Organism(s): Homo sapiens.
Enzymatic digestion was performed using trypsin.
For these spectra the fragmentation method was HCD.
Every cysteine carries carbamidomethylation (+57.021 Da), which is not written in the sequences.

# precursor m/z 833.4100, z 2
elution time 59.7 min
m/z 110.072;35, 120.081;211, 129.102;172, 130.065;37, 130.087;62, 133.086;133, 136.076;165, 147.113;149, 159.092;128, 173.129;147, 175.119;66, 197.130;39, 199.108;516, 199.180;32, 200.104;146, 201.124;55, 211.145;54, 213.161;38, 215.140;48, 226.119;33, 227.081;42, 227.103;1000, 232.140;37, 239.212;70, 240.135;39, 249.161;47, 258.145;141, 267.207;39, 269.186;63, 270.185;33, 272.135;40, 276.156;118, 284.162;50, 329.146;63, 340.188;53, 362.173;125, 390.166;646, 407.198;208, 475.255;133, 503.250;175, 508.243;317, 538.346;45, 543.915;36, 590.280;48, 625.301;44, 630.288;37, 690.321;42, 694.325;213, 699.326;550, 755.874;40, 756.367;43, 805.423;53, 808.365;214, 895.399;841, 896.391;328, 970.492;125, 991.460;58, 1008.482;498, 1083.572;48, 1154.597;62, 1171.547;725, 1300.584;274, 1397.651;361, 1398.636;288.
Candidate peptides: {"[+42.0106]-ILPEYLSNWTMEK": "90%"}
Elemental formula: C77H116N16O23S
Calculated mass: 1664.8120 Da
Share of listed intensity explained: 75%
Bonds covered: 12 of 12
Taxon: Homo sapiens
Marked peaks: y1-H2O 129.10, y1-NH3 130.09, Y immonium 136.08, y1 147.11, W immonium 159.09, int(LS-CO) 173.13, int(PE-CO) 199.11, int(LS) 201.12, int(LP) 211.15, int(PE) 227.10, y2-H2O 258.15, b2 269.19, y2 276.16, int(LPE) 340.19, y3-NH3 390.17, y3 407.20, int(LPEY) 503.25, y4 508.24, int(PEYLS) 590.28, y11-H2O++ 690.32, y5 694.33, y11++ 699.33, y12++ 755.87, y6 808.37, y7 895.40, y8-NH3 991.46, y8 1008.48, y9 1171.55, y10 1300.58, y11 1397.65